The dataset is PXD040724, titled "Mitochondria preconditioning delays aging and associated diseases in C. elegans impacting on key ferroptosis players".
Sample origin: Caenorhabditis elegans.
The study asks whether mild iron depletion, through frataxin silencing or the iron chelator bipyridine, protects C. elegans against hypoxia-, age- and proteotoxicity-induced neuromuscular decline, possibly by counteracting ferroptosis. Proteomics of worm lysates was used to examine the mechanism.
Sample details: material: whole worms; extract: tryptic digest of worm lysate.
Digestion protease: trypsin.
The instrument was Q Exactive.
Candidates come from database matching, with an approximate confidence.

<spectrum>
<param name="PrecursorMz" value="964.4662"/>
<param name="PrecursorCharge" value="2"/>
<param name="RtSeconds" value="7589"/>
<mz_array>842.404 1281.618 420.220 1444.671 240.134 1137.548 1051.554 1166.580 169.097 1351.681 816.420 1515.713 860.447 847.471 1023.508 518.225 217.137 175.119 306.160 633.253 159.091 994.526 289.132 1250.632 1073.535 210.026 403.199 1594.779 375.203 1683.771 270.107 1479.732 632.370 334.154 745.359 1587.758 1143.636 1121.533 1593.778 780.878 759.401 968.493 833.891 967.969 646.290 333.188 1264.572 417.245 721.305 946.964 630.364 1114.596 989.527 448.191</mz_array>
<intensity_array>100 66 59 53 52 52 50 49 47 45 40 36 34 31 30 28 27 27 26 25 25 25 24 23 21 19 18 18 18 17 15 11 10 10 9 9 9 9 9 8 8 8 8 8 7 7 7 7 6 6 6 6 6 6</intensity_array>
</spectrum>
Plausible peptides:
1. LMPAAYDDGFNTLVSASR: 99%
Modifications: none; Chemical formula: C84H130N22O28S; Matched intensity: 57%; Cleavages seen: 12 of 17; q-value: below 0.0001; Source protein: Peroxidase skpo-1 (skpo-1, Q20616); Protein positions: 168-185; Measured neutral mass: 1926.918 Da; Order taken from the database: L1-M2, P3-A4, N11-T12, L13-V14, A16-S17
Assigned peaks:
mz,ion
169.097,internal-PA
175.119,y1
217.137,a2
240.134,internal-PAA
333.188,y3
403.199,y4-NH3
420.220,y4
518.225,internal-PAAYD
632.370,y6
633.253,internal-PAAYDD
833.891,y16-NH3^2+
842.404,y16^2+
847.471,y8
994.526,y9
1051.554,y10
1166.580,y11
1264.572,y12-NH3
1281.618,y12
1444.671,y13
1515.713,y14
Likely interfering peptide: WFNGATLNYTENVIER (2+, m/z 963.97): b2 334.154, y3 417.245, y6 759.401, y7 860.447, y8 1023.508, y9 1137.548, y10 1250.632, y11 1351.681, y14 1593.778